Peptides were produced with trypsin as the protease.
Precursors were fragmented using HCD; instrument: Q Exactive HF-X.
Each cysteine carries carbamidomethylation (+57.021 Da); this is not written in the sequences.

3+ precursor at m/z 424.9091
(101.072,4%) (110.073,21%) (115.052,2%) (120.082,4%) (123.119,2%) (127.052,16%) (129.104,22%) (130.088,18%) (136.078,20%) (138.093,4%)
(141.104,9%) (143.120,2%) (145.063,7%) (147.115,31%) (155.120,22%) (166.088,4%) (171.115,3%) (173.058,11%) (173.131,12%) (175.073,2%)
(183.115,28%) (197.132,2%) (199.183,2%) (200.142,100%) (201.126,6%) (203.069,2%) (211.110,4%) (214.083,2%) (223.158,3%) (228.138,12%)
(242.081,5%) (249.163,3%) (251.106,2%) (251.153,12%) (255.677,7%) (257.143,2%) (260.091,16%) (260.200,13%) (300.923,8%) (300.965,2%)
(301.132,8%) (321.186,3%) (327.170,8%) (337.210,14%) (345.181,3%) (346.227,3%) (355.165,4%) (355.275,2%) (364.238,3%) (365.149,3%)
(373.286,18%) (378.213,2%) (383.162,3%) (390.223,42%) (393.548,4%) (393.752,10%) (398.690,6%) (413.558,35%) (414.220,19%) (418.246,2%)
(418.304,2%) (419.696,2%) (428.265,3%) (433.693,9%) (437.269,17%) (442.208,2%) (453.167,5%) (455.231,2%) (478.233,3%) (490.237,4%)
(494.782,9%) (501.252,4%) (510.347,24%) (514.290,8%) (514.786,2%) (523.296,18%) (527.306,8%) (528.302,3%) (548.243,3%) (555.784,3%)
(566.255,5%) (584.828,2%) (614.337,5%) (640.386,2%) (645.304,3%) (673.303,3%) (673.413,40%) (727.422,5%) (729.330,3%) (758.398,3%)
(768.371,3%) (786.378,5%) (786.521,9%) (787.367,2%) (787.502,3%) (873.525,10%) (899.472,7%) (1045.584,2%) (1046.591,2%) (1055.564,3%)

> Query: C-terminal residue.
Lysine (K).

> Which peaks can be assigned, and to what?
110.073: H immonium; 129.104: y1-18; 130.088: y1-17; 136.078: Y immonium; 143.120: int(LG-28); 145.063: int(GD-28); 147.115: y1; 171.115: int(LG); 173.058: int(GD); 173.131: int(SL-28); 175.073: int(DS-28); 183.115: int(SL-18); 200.142: a2; 201.126: int(SL); 203.069: int(DS); 211.110: b2-17; 223.158: int(HL-28); 228.138: b2; 242.081: int(GDS-18); 251.153: int(HL); 255.677: y4^2+; 260.091: int(GDS); 260.200: y2; 301.132: int(YH); 337.210: y5^2+; 355.275: y3-18; 364.238: int(HLL); 373.286: y3; 383.162: b4-17; 393.752: y6^2+; 414.220: int(LYH); 428.265: y7-18^2+; 437.269: y7^2+; 442.208: b8-17^2+; 494.782: y8^2+; 501.252: int(SLYH); 510.347: y4; 514.290: y9-18^2+; 514.786: y9-17^2+; 523.296: y9^2+; 527.306: int(LYHL); 673.413: y5; 873.525: y7; 1045.584: y9; 1046.591: y9 isotope

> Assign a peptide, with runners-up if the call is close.
NLGDSLYHLLK (very strong, 99%)

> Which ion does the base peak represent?
You are looking at a2 at m/z 200.142, which corresponds to the first 2 residues (NL), charge 1+, minus CO.

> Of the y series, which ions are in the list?
y1, y2, y3, y4, y5, y6, y7, y8 and y9.

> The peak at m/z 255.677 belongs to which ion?
m/z 255.677 = y4^2+; the last 4 residues (HLLK), charge 2+.